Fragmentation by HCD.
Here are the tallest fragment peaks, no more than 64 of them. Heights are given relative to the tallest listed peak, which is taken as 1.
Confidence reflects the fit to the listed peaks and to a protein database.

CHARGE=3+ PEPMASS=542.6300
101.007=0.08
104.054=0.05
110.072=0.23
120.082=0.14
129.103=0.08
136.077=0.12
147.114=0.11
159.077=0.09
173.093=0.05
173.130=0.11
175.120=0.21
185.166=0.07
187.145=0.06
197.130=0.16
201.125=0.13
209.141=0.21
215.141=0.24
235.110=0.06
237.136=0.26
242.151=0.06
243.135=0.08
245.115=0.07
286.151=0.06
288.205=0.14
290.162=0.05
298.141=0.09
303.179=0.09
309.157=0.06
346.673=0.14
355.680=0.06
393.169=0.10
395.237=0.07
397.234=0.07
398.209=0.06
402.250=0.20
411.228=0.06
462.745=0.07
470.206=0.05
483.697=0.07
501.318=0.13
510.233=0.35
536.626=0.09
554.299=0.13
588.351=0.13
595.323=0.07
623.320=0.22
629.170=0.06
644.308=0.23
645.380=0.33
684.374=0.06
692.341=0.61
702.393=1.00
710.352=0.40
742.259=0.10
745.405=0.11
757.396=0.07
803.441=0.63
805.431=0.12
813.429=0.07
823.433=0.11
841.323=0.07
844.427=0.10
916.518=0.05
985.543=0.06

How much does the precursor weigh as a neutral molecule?
Mass (neutral) 1624.868 Da, computed as (m/z − 1.00728) × 3.

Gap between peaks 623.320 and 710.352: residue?
The difference is 87.032, which corresponds to serine (S), residue mass 87.032.

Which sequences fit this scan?
HVASDISLTGGSVVQR
P(correct): 99%
Not ruled out: none

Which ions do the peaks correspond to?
[(702.393, "y7"), (803.441, "y8"), (692.341, "b7-18"), (710.352, "b7"), (510.233, "b5"), (237.136, "b2"), (215.141, "internal LT"), (110.072, "H immonium"), (623.320, "b6"), (175.120, "y1"), (209.141, "a2"), (402.250, "y3"), (197.130, "internal LT-18"), (346.673, "b7-18^2+"), (588.351, "y5"), (201.125, "internal IS"), (501.318, "y4"), (805.431, "b8-18"), (173.130, "internal IS-28"), (823.433, "b8"), (159.077, "internal AS"), (536.626, "prec-18^3+"), (303.179, "y2"), (595.323, "a6"), (462.745, "b9^2+"), (985.543, "y10-18"), (355.680, "b7^2+"), (286.151, "y2-17"), (187.145, "internal LT-28"), (290.162, "b3-18")]

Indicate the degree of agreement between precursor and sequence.
Error +9.1 ppm vs. calculated m/z 542.6250.

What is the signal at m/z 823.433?
That's b8 at m/z 823.433, in other words the first 8 residues (HVASDISL), charge 1+.